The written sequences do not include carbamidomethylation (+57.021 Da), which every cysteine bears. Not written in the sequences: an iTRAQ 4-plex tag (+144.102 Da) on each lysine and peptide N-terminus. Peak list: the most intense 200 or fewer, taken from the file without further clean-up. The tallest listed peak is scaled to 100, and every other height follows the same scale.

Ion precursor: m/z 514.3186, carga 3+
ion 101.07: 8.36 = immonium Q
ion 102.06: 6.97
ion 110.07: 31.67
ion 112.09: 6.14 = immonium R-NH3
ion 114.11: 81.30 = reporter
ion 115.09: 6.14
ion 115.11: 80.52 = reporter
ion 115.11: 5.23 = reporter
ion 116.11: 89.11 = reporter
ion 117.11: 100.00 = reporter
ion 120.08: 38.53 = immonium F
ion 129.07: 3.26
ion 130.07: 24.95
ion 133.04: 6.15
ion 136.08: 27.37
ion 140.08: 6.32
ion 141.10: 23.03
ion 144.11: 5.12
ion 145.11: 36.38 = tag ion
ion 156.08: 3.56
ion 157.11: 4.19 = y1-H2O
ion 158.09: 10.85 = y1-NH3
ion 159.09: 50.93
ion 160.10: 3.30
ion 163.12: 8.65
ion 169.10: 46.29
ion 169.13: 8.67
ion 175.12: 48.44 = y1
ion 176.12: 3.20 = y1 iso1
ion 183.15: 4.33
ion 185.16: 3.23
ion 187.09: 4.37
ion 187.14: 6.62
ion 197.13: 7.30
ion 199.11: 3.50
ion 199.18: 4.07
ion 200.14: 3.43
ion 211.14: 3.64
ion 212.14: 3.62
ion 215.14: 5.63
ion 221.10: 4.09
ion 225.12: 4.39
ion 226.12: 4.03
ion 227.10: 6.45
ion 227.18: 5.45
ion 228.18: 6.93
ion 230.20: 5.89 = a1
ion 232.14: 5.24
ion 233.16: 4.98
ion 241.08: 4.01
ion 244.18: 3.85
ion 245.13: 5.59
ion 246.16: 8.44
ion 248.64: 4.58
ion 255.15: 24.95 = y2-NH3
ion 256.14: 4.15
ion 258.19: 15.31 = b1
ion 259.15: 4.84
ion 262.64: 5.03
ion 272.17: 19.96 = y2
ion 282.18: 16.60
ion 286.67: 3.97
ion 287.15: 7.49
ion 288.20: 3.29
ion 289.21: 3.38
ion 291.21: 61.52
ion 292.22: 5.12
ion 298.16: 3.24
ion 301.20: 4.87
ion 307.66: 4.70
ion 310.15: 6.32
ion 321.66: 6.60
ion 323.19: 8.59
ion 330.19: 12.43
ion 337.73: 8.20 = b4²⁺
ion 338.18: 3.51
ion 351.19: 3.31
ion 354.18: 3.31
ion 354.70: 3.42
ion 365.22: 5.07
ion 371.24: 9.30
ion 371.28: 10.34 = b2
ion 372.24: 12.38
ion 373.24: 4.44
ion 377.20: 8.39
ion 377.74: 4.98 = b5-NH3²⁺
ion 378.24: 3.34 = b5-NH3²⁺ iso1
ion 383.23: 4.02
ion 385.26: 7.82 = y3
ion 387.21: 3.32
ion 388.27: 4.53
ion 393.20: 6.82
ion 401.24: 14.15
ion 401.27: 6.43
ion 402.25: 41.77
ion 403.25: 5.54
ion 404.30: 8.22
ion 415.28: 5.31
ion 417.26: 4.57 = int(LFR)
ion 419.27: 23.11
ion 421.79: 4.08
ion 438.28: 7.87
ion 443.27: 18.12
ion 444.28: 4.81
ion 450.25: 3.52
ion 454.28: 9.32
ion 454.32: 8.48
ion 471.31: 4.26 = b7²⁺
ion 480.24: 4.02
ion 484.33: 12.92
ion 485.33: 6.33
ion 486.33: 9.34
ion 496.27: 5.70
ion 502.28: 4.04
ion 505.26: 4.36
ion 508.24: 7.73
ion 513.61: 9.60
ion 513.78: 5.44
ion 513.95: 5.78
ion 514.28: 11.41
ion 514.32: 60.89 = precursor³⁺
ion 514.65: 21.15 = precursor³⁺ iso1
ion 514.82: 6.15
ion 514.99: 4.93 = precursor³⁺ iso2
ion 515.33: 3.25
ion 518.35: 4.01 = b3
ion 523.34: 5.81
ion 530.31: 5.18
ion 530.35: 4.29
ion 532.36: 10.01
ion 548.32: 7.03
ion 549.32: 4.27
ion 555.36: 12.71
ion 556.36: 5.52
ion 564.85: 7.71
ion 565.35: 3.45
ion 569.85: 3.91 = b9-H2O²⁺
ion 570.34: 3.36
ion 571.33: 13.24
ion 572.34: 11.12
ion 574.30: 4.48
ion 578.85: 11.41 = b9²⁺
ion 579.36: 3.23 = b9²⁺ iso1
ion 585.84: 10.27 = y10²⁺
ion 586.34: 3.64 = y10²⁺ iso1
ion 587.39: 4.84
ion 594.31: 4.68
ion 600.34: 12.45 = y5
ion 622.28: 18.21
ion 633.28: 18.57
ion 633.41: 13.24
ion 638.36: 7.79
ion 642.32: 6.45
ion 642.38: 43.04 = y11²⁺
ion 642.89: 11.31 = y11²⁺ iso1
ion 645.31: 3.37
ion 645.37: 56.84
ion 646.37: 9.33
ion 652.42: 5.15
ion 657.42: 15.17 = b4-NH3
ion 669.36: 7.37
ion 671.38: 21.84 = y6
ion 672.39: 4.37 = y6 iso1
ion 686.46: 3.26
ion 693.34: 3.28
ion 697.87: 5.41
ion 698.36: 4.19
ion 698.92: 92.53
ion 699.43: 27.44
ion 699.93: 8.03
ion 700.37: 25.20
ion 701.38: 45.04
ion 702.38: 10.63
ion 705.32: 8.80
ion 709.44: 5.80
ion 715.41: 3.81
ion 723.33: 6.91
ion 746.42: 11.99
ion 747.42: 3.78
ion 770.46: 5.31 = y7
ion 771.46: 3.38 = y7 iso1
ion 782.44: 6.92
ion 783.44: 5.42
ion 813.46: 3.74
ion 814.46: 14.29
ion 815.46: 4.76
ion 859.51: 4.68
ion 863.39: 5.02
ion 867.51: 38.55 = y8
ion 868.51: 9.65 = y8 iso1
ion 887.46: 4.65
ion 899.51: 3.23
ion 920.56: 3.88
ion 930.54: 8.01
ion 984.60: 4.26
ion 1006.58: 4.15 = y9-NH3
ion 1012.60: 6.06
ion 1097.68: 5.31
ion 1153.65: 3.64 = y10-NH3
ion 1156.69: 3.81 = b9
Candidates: {"ILFRPVASQLPR": "99%"}
PTMs: only the fixed ones
Cleavages seen: 10 of 11
From protein: Prohibitin 1 (Phb1, P67778)
Position in protein: 94-105
Taxon: Mus musculus
Residues the ladder does not order: S8-Q9

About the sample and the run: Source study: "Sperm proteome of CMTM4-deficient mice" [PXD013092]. Organism(s): Mus musculus. Conditions of this sample: material: sperm; itraq mix: Cmtm4 knockout and wild type. Enzyme used for proteolysis: trypsin. The data come from Q Exactive.